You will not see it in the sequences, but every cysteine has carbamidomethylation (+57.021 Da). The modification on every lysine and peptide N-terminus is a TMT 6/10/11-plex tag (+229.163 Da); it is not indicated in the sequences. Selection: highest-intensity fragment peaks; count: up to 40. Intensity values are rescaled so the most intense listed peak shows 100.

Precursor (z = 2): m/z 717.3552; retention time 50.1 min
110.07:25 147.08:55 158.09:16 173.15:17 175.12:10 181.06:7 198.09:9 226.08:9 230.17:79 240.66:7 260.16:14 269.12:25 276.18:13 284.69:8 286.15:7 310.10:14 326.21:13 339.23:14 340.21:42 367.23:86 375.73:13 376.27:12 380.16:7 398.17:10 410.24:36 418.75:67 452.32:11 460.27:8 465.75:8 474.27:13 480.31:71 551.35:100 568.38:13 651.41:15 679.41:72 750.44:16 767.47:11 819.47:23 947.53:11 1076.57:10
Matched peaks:
- 147.08: y1
- 260.16: y2
- 367.23: b1
- 480.31: b2
- 551.35: b3
- 679.41: b4
- 750.44: b5
- 375.73: b5^2+
- 819.47: b6-H3PO4
- 410.24: b6-H3PO4^2+
- 947.53: b7-H3PO4
- 474.27: b7-H3PO4^2+
- 1076.57: b8-H3PO4
- 339.23: a1
- 452.32: a2
- 651.41: a4
- 110.07: imm(H)
- 230.17: whole tag
Best candidate: HLAQAS[Phospho]QELQ (firm, 99%)
Precursor error: +3.1 ppm
Bonds covered: 7 of 9
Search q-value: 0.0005
From protein: Proprotein convertase subtilisin/kexin type 9 (PCSK9, Q8NBP7)
Protein's organism: Homo sapiens
Measured neutral mass: 1432.696 Da
Residues the ladder does not order: S6-E8

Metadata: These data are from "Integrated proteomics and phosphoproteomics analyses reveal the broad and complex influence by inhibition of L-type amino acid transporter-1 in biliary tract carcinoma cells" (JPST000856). Source species: Homo sapiens. Sample conditions: strain: HuCCT1; material: biliary tract cancer cells; extract: IMAC phosphopeptide enrichment. Proteins were cut into peptides with trypsin. Spectra from Q Exactive.